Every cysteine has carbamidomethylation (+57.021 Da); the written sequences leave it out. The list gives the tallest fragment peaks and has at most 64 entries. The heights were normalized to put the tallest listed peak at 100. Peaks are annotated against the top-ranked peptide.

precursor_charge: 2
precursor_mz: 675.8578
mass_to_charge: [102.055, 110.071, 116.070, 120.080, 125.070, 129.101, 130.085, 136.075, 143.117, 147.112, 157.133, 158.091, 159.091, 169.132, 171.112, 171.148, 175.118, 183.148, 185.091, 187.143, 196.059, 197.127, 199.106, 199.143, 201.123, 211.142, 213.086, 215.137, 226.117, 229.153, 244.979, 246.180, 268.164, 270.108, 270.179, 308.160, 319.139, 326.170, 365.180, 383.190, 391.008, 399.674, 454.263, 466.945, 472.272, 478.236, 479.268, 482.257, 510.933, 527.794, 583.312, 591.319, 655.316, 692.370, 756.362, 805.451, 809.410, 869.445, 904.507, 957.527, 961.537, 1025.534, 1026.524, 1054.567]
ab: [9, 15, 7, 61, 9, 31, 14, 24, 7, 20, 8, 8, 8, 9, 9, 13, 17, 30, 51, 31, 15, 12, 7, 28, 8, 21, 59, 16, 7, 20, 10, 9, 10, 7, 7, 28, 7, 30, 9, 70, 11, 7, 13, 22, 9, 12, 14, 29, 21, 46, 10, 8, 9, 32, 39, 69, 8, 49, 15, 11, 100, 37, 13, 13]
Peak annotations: y1 = 175.118, y5 = 655.316, y6 = 756.362, y7 = 869.445, y9 = 1025.534, b2 = 213.086, b3 = 326.170, b4 = 383.190, b5 = 482.257, y1-NH3 = 158.091, y4-CH4SO = 478.236, y5-CH4SO = 591.319, y6-CH4SO = 692.370, y7-CH4SO = 805.451, y9-CH4SO = 961.537, b3-H2O = 308.160, b4-H2O = 365.180, a2 = 185.091, a5 = 454.263, int. PIG = 268.164, int. IGV = 270.179, imm(Y) = 136.075
Proposed sequence: DPIGVITLYM[+15.9949]GR (secure)
Precursor error: -0.2 ppm
Matched intensity: 52%
Bond coverage: 7 of 11
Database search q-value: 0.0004
Protein match: asparagine synthase (glutamine-hydrolyzing) (DASC09_063260, A0AAV5QWQ5)
Residues the ladder does not order: D1-P2, L8-G11

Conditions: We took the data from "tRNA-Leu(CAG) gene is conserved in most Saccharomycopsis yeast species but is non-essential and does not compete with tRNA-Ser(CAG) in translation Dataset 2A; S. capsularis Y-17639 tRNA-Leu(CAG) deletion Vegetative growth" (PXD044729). The sample under study is from Saccharomycopsis capsularis. The study asks whether the conserved tRNA-Leu(CAG) gene in Saccharomycopsis yeasts, which translate CUG as serine, contributes to leucine translation at CUG codons. This dataset covers proteomics of an S. capsularis strain with the single tRNA-Leu(CAG) gene deleted, grown vegetatively, to check the amino acid identity at CUG sites. Recorded for this sample: strain: NRRL Y-17639; genotype: tRNA-Leu(CAG) deletion; material: cells; medium: YPD agar; time: 3 days vegetative growth. Proteins were proteolysed with trypsin. Measured on Q Exactive. Fragments with a clear isotope pattern were recalculated as singly charged ions.